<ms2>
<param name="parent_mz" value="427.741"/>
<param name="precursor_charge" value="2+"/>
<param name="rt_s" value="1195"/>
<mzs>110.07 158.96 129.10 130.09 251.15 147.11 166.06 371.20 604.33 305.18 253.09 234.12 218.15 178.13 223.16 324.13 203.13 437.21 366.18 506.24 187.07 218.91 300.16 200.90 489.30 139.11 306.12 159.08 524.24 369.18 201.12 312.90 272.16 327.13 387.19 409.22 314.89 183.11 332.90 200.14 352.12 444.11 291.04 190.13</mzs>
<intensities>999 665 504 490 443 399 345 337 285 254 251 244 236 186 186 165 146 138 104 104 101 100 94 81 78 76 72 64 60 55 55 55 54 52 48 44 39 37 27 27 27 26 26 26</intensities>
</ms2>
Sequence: LHDALSAK, probability 99%
Elemental formula: C37H63N11O12; Calculated monoisotopic mass: 853.4658 Da; Share of listed intensity explained: 69%; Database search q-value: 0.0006; Protein match: Fumarate hydratase, mitochondrial (Fh, P97807); Protein positions: 211-218; Precursor neutral mass: 853.467 Da
Peak annotations:
* 110.07 = H immonium
* 129.10 = y(1)-H2O
* 130.09 = y(1)-NH3
* 251.15 = b(2)
* 147.11 = y(1)
* 371.20 = y(7)(2+)
* 604.33 = y(6)
* 305.18 = y(3)
* 253.09 = int. HD
* 218.15 = y(2)
* 223.16 = a(2)
* 324.13 = int. HDA
* 437.21 = b(4)
* 366.18 = b(3)
* 187.07 = int. DA
* 300.16 = int. DAL
* 489.30 = y(5)
* 159.08 = int. SA
* 201.12 = y(2)-NH3
* 272.16 = int. ALS
* 387.19 = int. DALS
* 409.22 = a(4)
* 200.14 = y(2)-H2O

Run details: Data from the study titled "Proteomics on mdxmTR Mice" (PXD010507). The sample was obtained from Mus musculus. Muscle homogenised in ammonium bicarbonate, desalted, RapiGest denaturation, TCEP reduction, iodoacetamide alkylation, overnight trypsin digestion; nano-LC (Ultimate 3000, 120 min) on Q Exactive, DDA top-10, HCD NCE 30. Sample details: strain: mdxmTR; material: skeletal muscle. The sample was digested using trypsin. Spectra from Q Exactive.